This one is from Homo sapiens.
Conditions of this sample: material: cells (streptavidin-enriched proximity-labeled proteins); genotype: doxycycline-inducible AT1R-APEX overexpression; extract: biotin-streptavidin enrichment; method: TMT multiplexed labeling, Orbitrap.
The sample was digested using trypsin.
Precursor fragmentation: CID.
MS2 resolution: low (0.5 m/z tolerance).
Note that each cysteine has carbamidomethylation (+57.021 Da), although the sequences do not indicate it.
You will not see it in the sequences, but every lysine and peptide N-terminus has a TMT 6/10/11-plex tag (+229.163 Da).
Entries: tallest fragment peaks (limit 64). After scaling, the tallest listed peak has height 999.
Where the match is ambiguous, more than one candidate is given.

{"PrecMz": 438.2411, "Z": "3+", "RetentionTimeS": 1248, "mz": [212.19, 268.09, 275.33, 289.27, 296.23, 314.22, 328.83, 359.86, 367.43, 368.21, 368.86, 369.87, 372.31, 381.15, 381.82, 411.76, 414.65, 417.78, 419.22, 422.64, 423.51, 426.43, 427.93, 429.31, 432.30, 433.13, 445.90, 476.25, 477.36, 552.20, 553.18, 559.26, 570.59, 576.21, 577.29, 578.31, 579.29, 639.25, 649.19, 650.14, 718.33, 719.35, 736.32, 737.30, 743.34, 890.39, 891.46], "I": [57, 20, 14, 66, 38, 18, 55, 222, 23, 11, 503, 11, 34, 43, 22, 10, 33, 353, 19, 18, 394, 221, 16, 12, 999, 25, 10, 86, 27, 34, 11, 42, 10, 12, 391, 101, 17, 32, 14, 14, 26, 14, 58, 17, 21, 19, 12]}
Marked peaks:
212.19 → y4^2+
552.20 → y5 +E
639.25 → y6 +S
736.32 → y7 +P
368.86 → y7^2+
476.25 → b2 +FV
577.29 → b3 +T
381.15 → b5^2+ +PS
890.39 → b6 +E
718.33 → y7-H2O
359.86 → y7-H2O^2+
559.26 → b3-H2O
743.34 → b5-H2O
372.31 → b5-H2O^2+
432.30 → precursor-H2O^3+
477.36 → b2 isotope
553.18 → y5 isotope
578.31 → b3 isotope
719.35 → y7-H2O isotope
737.30 → y7 isotope
891.46 → b6 isotope
Sequences that fit:
1. FVTPSEPVAH | near certain
Modified residues: only the fixed ones | Precursor mass error: -0.9 ppm | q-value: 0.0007 | Peptide ends: one end was not made by the enzyme